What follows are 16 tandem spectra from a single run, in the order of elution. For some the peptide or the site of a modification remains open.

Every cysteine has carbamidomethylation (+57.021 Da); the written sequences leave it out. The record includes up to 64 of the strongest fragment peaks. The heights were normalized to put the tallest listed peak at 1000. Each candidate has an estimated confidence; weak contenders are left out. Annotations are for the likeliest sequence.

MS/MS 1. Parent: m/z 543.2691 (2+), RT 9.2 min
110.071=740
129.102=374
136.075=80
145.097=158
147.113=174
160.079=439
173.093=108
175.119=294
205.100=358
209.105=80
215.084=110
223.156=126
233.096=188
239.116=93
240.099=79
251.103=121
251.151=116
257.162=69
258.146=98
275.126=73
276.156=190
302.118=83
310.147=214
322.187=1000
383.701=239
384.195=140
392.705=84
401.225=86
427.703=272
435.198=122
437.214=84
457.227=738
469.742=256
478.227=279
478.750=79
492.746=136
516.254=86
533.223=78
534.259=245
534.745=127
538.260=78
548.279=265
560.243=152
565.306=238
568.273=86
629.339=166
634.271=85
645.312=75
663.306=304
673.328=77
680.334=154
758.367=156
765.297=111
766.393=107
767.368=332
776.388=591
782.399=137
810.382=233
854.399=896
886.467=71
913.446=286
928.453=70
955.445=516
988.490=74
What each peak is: H immonium (110.071); a2 (145.097); b2 (173.093); y2-H2O (258.146); y2 (276.156); b3 (310.147); int(AHI) (322.187); y7^2 (457.227); b8^2 (469.742); y8^2 (492.746); int(D[+21.9819]IHK) (516.254); parent-H2O^2 (534.259); b5 (560.243); y5 (663.306); b6 (673.328); y6 (776.388); b7 (810.382); y7 (913.446)
Peptide candidates:
- TAHIDIHKE with a sodium ion in place of a proton (+21.982 Da); the site is not settled (90%)
Species: Bos taurus

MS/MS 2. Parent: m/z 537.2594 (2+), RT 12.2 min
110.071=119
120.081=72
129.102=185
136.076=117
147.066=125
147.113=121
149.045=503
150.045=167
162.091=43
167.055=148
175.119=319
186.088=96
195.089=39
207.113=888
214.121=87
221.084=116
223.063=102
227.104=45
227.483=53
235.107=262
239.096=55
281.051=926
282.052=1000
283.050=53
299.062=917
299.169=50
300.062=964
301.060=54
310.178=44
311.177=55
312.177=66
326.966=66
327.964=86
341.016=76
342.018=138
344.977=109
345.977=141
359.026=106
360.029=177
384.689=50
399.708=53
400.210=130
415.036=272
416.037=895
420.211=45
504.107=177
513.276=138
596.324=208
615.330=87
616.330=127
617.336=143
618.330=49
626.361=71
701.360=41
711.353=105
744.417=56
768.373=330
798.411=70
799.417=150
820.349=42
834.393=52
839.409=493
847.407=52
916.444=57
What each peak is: H immonium (110.071); F immonium (120.081); y1 (175.119); a2 (207.113); b2 (235.107); y2 (312.177); y7^2 (384.689); y8^2 (420.211); y5 (596.324); y6 (711.353); y7 (768.373); y8 (839.409)
Peptide candidates:
- SFAGN[+0.9840]GNLHR (98%)
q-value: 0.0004 | Species: Bos taurus | Residues whose order the peaks leave open: S1-F2, G6-L8

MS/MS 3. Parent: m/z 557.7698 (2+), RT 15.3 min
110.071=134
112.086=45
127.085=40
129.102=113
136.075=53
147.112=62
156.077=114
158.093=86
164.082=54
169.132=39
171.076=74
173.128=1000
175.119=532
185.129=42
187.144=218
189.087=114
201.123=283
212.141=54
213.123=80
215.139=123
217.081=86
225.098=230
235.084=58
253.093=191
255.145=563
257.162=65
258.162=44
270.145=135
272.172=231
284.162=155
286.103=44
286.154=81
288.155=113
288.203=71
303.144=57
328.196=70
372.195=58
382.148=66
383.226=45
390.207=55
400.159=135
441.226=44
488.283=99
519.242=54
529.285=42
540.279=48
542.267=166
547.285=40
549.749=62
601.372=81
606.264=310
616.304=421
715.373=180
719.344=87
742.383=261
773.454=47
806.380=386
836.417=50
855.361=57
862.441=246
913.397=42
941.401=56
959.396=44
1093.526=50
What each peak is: H immonium (110.071); R-NH3 immonium (112.086); y1-NH3 (158.093); y1 (175.119); a2 (225.098); b2-H2O (235.084); b2 (253.093); y4-H2O (372.195); b3-H2O (382.148); y4 (390.207); b3 (400.159); y6 (616.304); y7 (715.373); y8 (862.441)
Peptide candidates:
- N[+0.9840]HFVPEAGSR (99%)
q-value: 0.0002 | Species: Bos taurus | Residues whose order the peaks leave open: N1-H2, P5-E6, A7-S9

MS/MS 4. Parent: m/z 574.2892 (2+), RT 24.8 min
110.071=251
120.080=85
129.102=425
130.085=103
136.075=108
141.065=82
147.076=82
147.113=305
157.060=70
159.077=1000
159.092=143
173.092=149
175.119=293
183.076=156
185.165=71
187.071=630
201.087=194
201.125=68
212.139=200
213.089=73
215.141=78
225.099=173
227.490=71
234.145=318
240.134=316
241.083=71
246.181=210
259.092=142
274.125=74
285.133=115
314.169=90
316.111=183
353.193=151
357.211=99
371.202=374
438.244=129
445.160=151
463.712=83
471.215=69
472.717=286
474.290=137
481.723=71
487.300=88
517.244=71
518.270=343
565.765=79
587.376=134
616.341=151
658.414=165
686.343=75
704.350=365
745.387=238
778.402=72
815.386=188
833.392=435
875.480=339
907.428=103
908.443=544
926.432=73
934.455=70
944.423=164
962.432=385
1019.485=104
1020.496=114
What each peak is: y1-H2O (129.102); y1-NH3 (130.085); a2 (147.076); y1 (147.113); b2-H2O (157.060); y2 (246.181); y3-H2O (357.211); y4 (474.290); y5 (587.376); y6 (658.414)
Peptide candidates:
- SSSN[-17.0265]MAIVEVK (35%)

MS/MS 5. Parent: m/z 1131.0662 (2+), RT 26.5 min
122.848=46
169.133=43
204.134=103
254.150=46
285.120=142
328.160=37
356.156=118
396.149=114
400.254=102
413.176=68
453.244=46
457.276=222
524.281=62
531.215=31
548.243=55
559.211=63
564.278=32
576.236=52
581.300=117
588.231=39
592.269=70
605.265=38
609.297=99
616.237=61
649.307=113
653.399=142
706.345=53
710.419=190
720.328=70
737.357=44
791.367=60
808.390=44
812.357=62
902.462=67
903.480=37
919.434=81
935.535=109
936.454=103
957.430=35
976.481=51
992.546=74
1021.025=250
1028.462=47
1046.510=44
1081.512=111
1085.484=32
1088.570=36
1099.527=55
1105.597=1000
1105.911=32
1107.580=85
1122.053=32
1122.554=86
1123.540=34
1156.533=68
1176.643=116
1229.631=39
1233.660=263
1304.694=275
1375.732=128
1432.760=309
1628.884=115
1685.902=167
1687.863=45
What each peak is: y2 (204.134); int(GPV) (254.150); int(P[+15.9949]GN) (285.120); int(P[+15.9949]GNA) (356.156); y4 (400.254); int(P[+15.9949]GNAG) (413.176); int(PVGAAG) (453.244); y5 (457.276); a6 (548.243); b6-NH3 (559.211); b6 (576.236); b7-NH3 (616.237); y7 (653.399); y8 (710.419); b9-NH3 (812.357); y10 (935.535); b11 (957.430); y11 (992.546); y24^2 (1021.025); b12 (1028.462); b13 (1085.484); y12-NH3 (1088.570); y12 (1105.597); parent-H2O^2 (1122.053); parent-NH3^2 (1122.554); b14 (1156.533); y13 (1176.643); y14 (1233.660); y15 (1304.694); y16 (1375.732); y17 (1432.760); y19 (1628.884); y20 (1685.902)
Peptide candidates:
- GYP[+15.9949]GNAGPVGAAGAP[+15.9949]GPQGPVGPVGK (70%)

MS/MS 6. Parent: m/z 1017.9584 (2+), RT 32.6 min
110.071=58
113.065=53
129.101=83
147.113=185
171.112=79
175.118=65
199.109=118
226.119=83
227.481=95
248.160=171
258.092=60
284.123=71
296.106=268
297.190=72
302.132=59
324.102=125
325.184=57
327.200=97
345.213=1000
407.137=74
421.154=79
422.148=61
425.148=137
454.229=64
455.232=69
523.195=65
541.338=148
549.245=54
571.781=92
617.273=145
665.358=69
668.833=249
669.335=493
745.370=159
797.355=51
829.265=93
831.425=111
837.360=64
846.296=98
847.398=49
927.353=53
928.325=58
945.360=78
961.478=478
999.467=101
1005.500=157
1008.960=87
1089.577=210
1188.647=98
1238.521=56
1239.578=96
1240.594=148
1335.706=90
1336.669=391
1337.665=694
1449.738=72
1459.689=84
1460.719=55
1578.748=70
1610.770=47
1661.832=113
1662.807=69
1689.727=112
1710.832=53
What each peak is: y1-H2O (129.101); y1 (147.113); int(PT-CO) (171.112); int(PT) (199.109); y2 (248.160); int(PC) (258.092); a2 (296.106); b2 (324.102); y3-H2O (327.200); y3 (345.213); b3-H2O (407.137); int(PCY) (421.154); int(CNF) (422.148); b3 (425.148); int(TCNF) (523.195); y5 (541.338); int(KPCY) (549.245); int(PCYPV) (617.273); b6-NH3 (829.265); b6 (846.296); y7-NH3 (847.398); b7-H2O (927.353); b7-NH3 (928.325); b7 (945.360); y8 (961.478); parent-NH3^2 (1008.960); y9 (1089.577); y10 (1188.647); y11 (1335.706); y12 (1449.738); b13 (1689.727); y14 (1710.832)
Peptide candidates:
- CYTCNFVKPCYPVPTK via the M+1 peak (90%)
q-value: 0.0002 | Species: Bos taurus | Residues whose order the peaks leave open: C1-Y2, P9-Y11, P12-V13

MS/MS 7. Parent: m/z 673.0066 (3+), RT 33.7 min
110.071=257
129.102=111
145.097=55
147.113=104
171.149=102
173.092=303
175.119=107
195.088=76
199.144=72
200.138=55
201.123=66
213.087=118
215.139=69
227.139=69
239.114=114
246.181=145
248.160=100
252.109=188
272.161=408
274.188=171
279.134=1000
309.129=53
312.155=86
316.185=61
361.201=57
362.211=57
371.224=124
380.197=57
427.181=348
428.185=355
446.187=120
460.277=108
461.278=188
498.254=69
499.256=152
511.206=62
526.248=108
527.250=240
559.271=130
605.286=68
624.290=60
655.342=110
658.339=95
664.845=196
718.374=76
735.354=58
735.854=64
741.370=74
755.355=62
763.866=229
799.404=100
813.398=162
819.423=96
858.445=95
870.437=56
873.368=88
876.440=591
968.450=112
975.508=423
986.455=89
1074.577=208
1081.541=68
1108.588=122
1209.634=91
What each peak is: H immonium (110.071); b2 (252.109); int(TVA) (272.161); y2 (279.134); b3 (309.129); int(VTVA) (371.224); b7^2 (380.197); b4 (446.187); b5 (559.271); b6 (658.339); b14^2 (735.354); b14^2 iso1 (735.854); b7-H2O (741.370); b15-NH3^2 (755.355); b15^2 (763.866); b16^2 (813.398)
Peptide candidates:
- NHGHIVTVASVCGHGVIPY (99%)
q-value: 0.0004 | Species: Bos taurus | Specificity: one end was not made by the enzyme | Residues whose order the peaks leave open: N1-H2, V8-H14, P18-Y19

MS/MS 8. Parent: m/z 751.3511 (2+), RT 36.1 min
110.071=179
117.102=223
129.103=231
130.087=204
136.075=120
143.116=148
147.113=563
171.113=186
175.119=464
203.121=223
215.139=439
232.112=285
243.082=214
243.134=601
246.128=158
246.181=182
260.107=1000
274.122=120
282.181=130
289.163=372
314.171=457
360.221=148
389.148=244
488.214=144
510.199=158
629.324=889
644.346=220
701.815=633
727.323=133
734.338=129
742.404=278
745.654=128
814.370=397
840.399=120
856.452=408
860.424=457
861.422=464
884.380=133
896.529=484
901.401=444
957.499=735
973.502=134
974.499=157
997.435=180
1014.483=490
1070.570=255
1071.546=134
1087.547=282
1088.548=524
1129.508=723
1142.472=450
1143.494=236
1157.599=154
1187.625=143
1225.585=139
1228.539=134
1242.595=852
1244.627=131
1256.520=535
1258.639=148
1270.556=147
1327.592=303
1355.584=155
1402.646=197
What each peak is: none
Peptide candidates: none found

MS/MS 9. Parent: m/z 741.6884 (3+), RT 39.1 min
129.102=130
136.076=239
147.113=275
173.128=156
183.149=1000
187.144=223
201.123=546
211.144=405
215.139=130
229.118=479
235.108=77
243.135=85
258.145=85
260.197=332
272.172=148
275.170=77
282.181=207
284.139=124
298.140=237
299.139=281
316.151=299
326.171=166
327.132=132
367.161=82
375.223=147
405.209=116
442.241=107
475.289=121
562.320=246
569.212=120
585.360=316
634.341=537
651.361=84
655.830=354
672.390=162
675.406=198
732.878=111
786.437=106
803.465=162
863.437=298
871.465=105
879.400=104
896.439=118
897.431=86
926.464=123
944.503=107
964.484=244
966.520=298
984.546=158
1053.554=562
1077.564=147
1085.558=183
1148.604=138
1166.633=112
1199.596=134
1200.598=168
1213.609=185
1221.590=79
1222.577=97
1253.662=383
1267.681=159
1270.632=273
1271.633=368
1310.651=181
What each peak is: y1-H2O (129.102); Y immonium (136.076); y1 (147.113); a2 (299.139); b2 (327.132); y12^2 (655.830); y8 (944.503); y11 (1213.609); y12 (1310.651)
Peptide candidates:
- YYLELCAPPGN[+0.9840]SDPEQLKK (65%)

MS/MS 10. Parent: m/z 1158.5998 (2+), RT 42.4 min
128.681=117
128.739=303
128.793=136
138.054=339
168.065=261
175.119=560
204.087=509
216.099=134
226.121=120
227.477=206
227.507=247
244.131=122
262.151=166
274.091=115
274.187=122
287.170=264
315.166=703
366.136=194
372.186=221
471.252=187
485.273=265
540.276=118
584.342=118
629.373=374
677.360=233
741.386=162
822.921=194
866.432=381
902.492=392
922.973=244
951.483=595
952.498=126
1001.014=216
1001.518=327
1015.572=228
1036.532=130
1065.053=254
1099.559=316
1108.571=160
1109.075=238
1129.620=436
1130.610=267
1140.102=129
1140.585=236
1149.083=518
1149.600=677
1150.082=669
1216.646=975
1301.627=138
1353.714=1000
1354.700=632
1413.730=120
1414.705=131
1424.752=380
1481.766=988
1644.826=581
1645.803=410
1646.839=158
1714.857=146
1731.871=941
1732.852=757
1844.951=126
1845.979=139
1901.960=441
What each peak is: y1 (175.119); int(SGA) (216.099); b3-H2O (226.121); b3 (244.131); y2 (274.187); a4 (287.170); b4 (315.166); b6 (471.252); b7 (584.342); y5 (629.373); y11^2 (677.360); y13^2 (741.386); y14^2 (822.921); y15^2 (866.432); y7 (902.492); y16^2 (922.973); y17^2 (951.483); y18^2 (1001.014); y18^2 iso1 (1001.518); y8 (1015.572); y19^2 (1036.532); y20^2 (1065.053); b12 (1099.559); y21^2 (1108.571); y21^2 iso1 (1109.075); y9 (1129.620); parent-H2O^2 (1149.083); parent-NH3^2 (1149.600); y10 (1216.646); y11 (1353.714); b15 (1413.730); y12 (1424.752); y13 (1481.766); y14 (1644.826); y15-NH3 (1714.857); y15 (1731.871); y16 (1844.951); y17 (1901.960)
Peptide candidates:
- VSGAVGLSYGAHSNLCINQIVR via the M+1 peak (99%)
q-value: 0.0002 | Species: Bos taurus | Residues whose order the peaks leave open: C16-I17, N18-I20

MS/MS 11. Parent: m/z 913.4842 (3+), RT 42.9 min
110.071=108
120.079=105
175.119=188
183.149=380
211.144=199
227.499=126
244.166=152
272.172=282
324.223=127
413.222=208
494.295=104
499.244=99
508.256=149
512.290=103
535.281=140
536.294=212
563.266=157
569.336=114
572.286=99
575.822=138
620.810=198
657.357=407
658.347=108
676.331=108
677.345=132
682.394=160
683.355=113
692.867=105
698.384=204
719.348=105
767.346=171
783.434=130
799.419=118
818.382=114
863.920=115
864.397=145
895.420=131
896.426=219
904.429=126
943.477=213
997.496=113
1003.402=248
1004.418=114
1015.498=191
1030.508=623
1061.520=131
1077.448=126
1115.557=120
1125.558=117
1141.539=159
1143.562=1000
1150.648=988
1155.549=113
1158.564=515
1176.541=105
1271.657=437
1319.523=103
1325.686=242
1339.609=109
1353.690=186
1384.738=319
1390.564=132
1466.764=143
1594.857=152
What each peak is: H immonium (110.071); y1 (175.119); int(PI-CO) (183.149); int(PI) (211.144); y3 (413.222); b9-H2O^2 (499.244); b9^2 (508.256); y4 (512.290); b10-H2O^2 (563.266); b5 (569.336); b10^2 (572.286); b11^2 (620.810); b12^2 (677.345); y6 (682.394); y12^2 (692.867); b6 (698.384); y7 (783.434); b7 (799.419); b8-H2O (896.426); y8 (943.477); b9-H2O (997.496); b9 (1015.498); y9 (1030.508); a10 (1115.557); b10-H2O (1125.558); y10-NH3 (1141.539); b10 (1143.562); y10 (1158.564); y11 (1271.657); b12 (1353.690); y12 (1384.738); b13 (1466.764); y14 (1594.857)
Peptide candidates:
- RLEGIETDTQPILLQSCTGLVTHR via the M+1 peak (99%)
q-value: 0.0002 | Species: Bos taurus | Residues whose order the peaks leave open: R1-I5, D8-T9, G19-L20, T22-H23

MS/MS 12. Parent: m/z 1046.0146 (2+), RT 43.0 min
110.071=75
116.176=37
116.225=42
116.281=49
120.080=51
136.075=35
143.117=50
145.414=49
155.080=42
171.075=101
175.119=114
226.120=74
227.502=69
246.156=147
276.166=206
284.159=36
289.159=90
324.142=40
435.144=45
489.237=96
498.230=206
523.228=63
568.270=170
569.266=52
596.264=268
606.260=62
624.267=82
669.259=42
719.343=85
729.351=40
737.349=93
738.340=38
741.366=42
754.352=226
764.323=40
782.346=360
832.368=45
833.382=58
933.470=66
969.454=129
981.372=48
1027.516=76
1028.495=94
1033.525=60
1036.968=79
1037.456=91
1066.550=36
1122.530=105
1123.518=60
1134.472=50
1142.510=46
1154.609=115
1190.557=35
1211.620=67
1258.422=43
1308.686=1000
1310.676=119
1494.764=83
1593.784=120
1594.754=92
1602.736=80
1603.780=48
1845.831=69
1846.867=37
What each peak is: H immonium (110.071); y1 (175.119); y2 (276.166); a5 (568.270); b5 (596.264); a6 (754.352); b6-H2O (764.323); b6 (782.346); y12 (1154.609); y13 (1211.620); y14 (1308.686); y15 (1494.764)
Peptide candidates:
- IETDHWPGPPSLAAVGADTR via the M+1 peak (90%)
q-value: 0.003 | Species: Bos taurus | Residues whose order the peaks leave open: I1-H5, P9-D18

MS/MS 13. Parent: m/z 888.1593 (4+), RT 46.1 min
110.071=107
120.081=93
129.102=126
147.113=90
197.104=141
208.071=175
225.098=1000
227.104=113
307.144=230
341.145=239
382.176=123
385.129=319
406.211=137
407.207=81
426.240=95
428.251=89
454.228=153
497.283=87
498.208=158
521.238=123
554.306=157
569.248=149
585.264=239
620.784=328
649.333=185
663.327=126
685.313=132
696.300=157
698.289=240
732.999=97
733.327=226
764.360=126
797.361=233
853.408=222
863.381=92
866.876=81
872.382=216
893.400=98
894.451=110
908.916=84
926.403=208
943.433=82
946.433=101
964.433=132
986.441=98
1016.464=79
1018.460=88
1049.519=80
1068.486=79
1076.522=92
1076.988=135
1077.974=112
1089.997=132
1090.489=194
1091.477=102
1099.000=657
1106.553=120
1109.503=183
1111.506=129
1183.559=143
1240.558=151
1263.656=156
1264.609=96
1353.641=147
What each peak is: H immonium (110.071); F immonium (120.081); y1-H2O (129.102); y1 (147.113); a2 (197.104); b2 (225.098); y2 (307.144); b3 (385.129); y3 (406.211); int(KDAI) (428.251); b4 (498.208); y4 (521.238); b5 (569.248); b10^2 (585.264); b11^2 (620.784); y5 (649.333); b6 (698.289); y19^3 (732.999); y19^3 iso1 (733.327); y6 (764.360); b7 (797.361); y15^2 (853.408); y7 (893.400); b8 (926.403); y8-H2O (946.433); y8 (964.433); b19^2 (1076.522); y19-H2O^2 (1089.997); y19-NH3^2 (1090.489); y19^2 (1099.000); y9 (1111.506); b11 (1240.558); b12 (1353.641)
Peptide candidates:
- SHCIAEVEKDAIPENLPPLTADFAEDKDVCK, carrying a calcium ion in place of two protons (+37.947 Da) at an undetermined site (90%)
Species: Bos taurus

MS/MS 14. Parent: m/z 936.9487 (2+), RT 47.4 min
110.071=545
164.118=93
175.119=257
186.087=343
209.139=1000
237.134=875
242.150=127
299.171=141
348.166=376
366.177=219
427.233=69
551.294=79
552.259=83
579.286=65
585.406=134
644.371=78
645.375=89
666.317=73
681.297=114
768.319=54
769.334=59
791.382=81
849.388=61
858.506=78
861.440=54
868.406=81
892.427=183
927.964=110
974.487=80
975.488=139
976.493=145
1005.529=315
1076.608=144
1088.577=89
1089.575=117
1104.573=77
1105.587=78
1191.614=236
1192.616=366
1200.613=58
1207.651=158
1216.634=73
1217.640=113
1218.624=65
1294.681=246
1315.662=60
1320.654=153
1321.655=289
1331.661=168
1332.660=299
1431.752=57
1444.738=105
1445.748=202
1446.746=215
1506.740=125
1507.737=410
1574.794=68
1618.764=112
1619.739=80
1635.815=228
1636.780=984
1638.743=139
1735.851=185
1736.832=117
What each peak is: none
Peptide candidates: no reliable match

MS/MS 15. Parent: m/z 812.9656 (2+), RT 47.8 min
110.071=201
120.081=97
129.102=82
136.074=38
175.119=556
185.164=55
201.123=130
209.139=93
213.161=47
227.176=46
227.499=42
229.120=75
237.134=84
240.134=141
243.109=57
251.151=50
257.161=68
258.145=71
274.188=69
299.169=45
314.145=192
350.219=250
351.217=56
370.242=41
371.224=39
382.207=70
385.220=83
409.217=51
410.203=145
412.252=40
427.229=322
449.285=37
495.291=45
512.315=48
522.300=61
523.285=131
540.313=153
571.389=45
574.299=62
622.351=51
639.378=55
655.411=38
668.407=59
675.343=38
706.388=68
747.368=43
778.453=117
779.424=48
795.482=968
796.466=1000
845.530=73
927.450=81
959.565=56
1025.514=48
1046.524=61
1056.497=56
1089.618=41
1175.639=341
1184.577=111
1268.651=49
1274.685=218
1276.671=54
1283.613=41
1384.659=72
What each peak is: H immonium (110.071); F immonium (120.081); y1 (175.119); a2 (185.164); b2 (213.161); y2-NH3 (257.161); y2 (274.188); b3 (350.219); b4 (449.285); y12^2 (706.388); y7 (845.530); y8 (959.565); y10 (1175.639)
Peptide candidates:
- VLHVSENPFLLTVR via the M+1 peak (99%)
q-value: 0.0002 | Species: Bos taurus | Residues whose order the peaks leave open: V1-L2, S5-E6, P8-T12

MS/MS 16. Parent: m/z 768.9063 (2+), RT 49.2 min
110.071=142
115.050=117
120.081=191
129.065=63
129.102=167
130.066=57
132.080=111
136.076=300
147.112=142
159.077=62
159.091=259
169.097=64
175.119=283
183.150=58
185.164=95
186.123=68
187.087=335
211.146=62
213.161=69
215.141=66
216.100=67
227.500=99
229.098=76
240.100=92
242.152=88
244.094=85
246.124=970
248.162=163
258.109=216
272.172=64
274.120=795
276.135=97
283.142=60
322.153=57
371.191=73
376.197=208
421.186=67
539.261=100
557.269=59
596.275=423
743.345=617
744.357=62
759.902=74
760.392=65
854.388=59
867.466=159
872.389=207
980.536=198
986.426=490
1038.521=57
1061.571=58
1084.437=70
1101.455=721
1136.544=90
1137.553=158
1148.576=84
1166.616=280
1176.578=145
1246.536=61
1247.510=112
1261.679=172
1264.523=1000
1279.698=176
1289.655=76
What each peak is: y1-H2O (129.102); y1 (147.112); W immonium (159.091); b2-H2O (240.100); y2 (248.162); b2 (258.109); b3 (371.191); b4-H2O (539.261); b4 (557.269); parent-H2O^2 (759.902); parent-NH3^2 (760.392); y8 (867.466); y9 (980.536); a10 (1148.576); y10 (1166.616); b10 (1176.578); y11-H2O (1261.679); y11 (1279.698); b11 (1289.655)
Peptide candidates:
- EQLWLANEGLITK, carrying a sodium ion in place of a proton (+21.982 Da) at an undetermined site (90%)
Species: Bos taurus

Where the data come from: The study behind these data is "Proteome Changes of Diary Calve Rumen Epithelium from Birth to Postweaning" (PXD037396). The sample material stems from Bos taurus. Sample details: strain: Holstein; material: rumen epithelium. Cleavage enzyme: trypsin. Mass spectrometer Q Exactive HF, fragmentation HCD.